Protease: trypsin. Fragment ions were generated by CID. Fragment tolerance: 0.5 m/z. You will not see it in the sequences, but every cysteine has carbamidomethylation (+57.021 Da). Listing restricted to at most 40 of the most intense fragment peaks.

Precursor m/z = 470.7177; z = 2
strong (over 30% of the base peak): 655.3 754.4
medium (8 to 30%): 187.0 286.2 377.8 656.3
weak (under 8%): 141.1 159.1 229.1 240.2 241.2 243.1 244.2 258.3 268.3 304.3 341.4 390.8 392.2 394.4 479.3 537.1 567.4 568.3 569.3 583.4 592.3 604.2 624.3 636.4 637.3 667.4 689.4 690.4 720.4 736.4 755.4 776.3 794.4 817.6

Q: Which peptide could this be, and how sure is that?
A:
#1 DAVSEYEK (0.99)

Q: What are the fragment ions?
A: 159.1 -> a2, 187.0 -> b2, 268.3 -> b3-H2O, 286.2 -> b3, 377.8 -> y6^2, 568.3 -> y4, 569.3 -> y4 M+1, 655.3 -> y5, 656.3 -> y5 M+1, 754.4 -> y6, 755.4 -> y6 M+1, 794.4 -> b7